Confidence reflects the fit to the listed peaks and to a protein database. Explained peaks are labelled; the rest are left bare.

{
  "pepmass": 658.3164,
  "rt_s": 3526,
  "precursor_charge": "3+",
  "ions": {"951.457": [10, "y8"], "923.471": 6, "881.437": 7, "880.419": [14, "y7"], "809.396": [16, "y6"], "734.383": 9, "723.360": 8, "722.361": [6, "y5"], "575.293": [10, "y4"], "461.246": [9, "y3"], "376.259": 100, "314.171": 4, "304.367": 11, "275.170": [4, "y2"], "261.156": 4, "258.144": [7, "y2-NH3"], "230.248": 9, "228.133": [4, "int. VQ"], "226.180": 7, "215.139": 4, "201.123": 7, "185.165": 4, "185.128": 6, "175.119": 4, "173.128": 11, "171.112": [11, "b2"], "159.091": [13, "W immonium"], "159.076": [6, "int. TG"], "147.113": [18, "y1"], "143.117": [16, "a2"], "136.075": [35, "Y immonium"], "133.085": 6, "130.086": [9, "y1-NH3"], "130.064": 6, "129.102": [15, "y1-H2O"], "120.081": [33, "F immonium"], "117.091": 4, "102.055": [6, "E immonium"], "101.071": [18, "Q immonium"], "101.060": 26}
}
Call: LGYTGESSVQAASFNWQK
Certainty: 99%
PTMs: none
Elemental formula: C88H129N23O29
Monoisotopic mass: 1971.9327 Da
Explained intensity: 52%
Bond coverage: 9 of 17
Observed mass: 1971.927 Da

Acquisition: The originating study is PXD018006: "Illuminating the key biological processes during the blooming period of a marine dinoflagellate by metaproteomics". The material is from Prorocentrum donghaiense. Recorded for this sample: material: cells (field phytoplankton); setting: coastal sea, dinoflagellate bloom area; extract: tryptic peptides, high-pH reversed-phase fraction. Digestion protease: trypsin. Which instrument and fragmentation? Q Exactive HF and HCD.